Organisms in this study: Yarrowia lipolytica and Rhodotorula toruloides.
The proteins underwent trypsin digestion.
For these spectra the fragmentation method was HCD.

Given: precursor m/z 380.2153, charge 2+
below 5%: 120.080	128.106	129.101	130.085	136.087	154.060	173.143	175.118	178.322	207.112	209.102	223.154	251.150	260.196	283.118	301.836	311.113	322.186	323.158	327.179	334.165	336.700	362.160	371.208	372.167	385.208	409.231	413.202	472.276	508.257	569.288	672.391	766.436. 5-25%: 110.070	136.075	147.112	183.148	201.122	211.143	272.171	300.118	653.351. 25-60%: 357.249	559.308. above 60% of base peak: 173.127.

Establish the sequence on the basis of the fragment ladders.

Precursor: m/z 380.2153; charge: 2+; neutral mass: 758.416 Da.

From a start of water plus a proton (19.018), the y ions read from the C-terminal end:
y1 147.112: +128.094 = K
y2 260.196: +113.084 = L/I
y3 357.249: +97.053 = P
y4 472.276: +115.027 = D
y5 559.308: +87.032 = S
y6 672.391: +113.083 = L/I
MH+ exceeds the last y ion by 87.03, corresponding to S

The peptide in the match is SLSDPIK, at 758.417 Da by calculation. The mass differences alone cannot distinguish L from I.

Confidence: 0.99
Fragment assignments: y1 at 147.11; y2 at 260.20; y3 at 357.25; y4 at 472.28; y5 at 559.31; y6 at 672.39; y6^2+ at 336.70; b2 at 201.12; y1-18 at 129.10; y1-17 at 130.09; a2 at 173.13; prec-18^2+ at 371.21; int PI-28 at 183.15; int PI at 211.14; int SDP at 300.12; int LSDP at 413.20
Apparently also in the isolation window: YAHLPFHPR, charge 3, m/z 379.87; its peaks: y1 at 175.12; y2 at 272.17; b3 at 372.17; y3 at 409.23; y5 at 653.35; y6 at 766.44